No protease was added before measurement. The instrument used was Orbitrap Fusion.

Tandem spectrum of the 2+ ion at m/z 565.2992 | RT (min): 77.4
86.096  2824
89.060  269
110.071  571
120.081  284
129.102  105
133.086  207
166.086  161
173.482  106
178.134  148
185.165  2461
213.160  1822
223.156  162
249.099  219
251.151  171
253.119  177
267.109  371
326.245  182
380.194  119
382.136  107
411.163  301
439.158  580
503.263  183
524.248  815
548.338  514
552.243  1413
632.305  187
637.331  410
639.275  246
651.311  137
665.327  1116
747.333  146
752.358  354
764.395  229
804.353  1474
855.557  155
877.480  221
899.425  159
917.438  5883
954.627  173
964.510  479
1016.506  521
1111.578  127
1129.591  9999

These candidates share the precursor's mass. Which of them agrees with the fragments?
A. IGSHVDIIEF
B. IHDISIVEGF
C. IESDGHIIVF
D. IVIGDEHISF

The answer is D.

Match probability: 0.99
Peak labels: 166.086 y1+ | 253.119 y2+ | 503.263 y4+ | 632.305 y5+ | 747.333 y6+ | 804.353 y7+ | 917.438 y8+ | 1016.506 y9+ | 213.160 b2+ | 326.245 b3+ | 764.395 b7+ | 877.480 b8+ | 964.510 b9+ | 899.425 y8-H2O+ | 185.165 a2+ | 1129.591 precursor+ | 223.156 int(HI-CO) | 249.099 int(EH-H2O) | 251.151 int(HI) | 267.109 int(EH) | 380.194 int(EHI) | 382.136 int(DEH) | 439.158 int(GDEH) | 86.096 immonium L/I | 110.071 immonium H | 120.081 immonium F